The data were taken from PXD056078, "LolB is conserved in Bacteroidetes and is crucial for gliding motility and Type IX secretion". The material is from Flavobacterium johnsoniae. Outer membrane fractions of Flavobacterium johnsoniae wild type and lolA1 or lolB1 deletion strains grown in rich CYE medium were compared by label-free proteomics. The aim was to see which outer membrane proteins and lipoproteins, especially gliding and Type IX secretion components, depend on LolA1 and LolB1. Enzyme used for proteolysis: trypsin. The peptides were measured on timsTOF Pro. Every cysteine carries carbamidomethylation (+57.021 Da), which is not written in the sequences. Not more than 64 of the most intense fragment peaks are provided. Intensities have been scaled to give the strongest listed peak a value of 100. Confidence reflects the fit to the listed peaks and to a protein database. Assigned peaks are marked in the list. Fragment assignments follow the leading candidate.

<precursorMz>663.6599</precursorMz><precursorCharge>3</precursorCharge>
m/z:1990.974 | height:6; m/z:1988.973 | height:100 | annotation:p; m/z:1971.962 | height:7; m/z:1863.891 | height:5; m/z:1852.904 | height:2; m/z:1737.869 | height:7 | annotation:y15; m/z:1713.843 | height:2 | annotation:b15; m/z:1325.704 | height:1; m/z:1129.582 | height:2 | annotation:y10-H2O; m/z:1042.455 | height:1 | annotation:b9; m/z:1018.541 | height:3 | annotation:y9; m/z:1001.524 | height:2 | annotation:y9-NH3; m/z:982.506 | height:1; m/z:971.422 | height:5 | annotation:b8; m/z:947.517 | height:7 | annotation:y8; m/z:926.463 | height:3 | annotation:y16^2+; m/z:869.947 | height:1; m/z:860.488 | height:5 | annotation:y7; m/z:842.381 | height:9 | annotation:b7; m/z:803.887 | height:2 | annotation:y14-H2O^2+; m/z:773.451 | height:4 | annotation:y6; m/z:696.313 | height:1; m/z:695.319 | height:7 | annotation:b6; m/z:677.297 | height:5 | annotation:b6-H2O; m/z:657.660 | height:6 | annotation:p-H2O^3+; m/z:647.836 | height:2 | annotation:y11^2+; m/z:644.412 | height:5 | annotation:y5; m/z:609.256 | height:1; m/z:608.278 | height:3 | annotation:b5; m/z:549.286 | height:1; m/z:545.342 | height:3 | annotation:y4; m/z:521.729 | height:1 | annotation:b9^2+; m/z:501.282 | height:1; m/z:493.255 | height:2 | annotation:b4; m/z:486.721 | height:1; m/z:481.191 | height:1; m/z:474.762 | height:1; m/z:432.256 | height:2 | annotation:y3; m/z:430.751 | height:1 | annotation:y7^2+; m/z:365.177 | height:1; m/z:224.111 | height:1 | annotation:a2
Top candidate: HNLQDSFEASSEVLREK
Certainty: 99%
Competing matches: none found
Mods: none
Elemental formula: C84H133N25O31
Precursor error: -1.0 ppm
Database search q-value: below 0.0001
Stretches of unproven order: L3-Q4, E16-K17